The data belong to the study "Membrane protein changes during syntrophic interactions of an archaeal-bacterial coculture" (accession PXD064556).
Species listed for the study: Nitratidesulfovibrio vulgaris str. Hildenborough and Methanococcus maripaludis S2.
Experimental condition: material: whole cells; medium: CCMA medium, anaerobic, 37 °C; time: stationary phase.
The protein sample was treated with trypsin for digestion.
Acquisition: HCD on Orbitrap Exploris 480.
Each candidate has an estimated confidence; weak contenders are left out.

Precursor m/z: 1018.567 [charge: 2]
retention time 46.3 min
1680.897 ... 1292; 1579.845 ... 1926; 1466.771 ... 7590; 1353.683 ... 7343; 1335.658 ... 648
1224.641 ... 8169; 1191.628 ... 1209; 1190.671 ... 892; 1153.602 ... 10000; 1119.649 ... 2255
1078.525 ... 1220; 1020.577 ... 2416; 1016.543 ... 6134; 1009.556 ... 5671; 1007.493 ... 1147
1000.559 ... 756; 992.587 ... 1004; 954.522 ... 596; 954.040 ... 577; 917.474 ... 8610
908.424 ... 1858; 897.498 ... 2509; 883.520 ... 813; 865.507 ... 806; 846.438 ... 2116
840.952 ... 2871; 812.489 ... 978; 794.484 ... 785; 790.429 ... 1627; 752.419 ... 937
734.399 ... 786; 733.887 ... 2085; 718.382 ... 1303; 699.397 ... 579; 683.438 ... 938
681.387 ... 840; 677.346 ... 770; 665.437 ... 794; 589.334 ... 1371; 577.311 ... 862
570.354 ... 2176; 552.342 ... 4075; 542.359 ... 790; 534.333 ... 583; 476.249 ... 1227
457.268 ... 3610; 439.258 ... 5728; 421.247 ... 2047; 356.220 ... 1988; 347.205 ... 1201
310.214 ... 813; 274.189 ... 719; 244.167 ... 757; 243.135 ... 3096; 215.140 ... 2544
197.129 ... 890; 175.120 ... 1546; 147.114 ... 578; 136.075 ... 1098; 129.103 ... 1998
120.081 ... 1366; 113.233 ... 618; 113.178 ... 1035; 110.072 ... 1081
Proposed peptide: ELLTILEAHVAQEIETAR
Match confidence: 99%
Other candidates: none
Elemental formula: C89H150N24O30
Theoretical neutral mass: 2035.0950 Da
Backbone bonds with an ion: 16 of 17
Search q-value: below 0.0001
Protein: Glu/Leu/Phe/Val dehydrogenase family protein (DVU_0964, Q72DG5)
Residues: 102-119
Organism: Nitratidesulfovibrio vulgaris
Observed mass: 2035.119 Da
Stretches of unproven order: T16-A17
Interpreted peaks:
1680.897 ... 1292 [y15]; 1579.845 ... 1926 [y14]; 1466.771 ... 7590 [y13]; 1353.683 ... 7343 [y12]; 1335.658 ... 648 [unassigned]
1224.641 ... 8169 [y11]; 1191.628 ... 1209 [unassigned]; 1190.671 ... 892 [unassigned]; 1153.602 ... 10000 [y10]; 1119.649 ... 2255 [b10]
1078.525 ... 1220 [unassigned]; 1020.577 ... 2416 [b9]; 1016.543 ... 6134 [y9]; 1009.556 ... 5671 [precursor-H2O++]; 1007.493 ... 1147 [unassigned]
1000.559 ... 756 [unassigned]; 992.587 ... 1004 [a9]; 954.522 ... 596 [unassigned]; 954.040 ... 577 [y17++]; 917.474 ... 8610 [y8]
908.424 ... 1858 [unassigned]; 897.498 ... 2509 [y16++]; 883.520 ... 813 [b8]; 865.507 ... 806 [b8-H2O]; 846.438 ... 2116 [y7]
840.952 ... 2871 [y15++]; 812.489 ... 978 [b7]; 794.484 ... 785 [unassigned]; 790.429 ... 1627 [y14++]; 752.419 ... 937 [unassigned]
734.399 ... 786 [unassigned]; 733.887 ... 2085 [y13++]; 718.382 ... 1303 [y6]; 699.397 ... 579 [unassigned]; 683.438 ... 938 [b6]
681.387 ... 840 [unassigned]; 677.346 ... 770 [y12++]; 665.437 ... 794 [unassigned]; 589.334 ... 1371 [y5]; 577.311 ... 862 [unassigned]
570.354 ... 2176 [b5]; 552.342 ... 4075 [b5-H2O]; 542.359 ... 790 [a5]; 534.333 ... 583 [unassigned]; 476.249 ... 1227 [y4]
457.268 ... 3610 [b4]; 439.258 ... 5728 [b4-H2O]; 421.247 ... 2047 [unassigned]; 356.220 ... 1988 [b3]; 347.205 ... 1201 [y3]
310.214 ... 813 [unassigned]; 274.189 ... 719 [unassigned]; 244.167 ... 757 [unassigned]; 243.135 ... 3096 [b2]; 215.140 ... 2544 [a2]
197.129 ... 890 [unassigned]; 175.120 ... 1546 [y1]; 147.114 ... 578 [unassigned]; 136.075 ... 1098 [unassigned]; 129.103 ... 1998 [unassigned]
120.081 ... 1366 [unassigned]; 113.233 ... 618 [unassigned]; 113.178 ... 1035 [unassigned]; 110.072 ... 1081 [immonium H]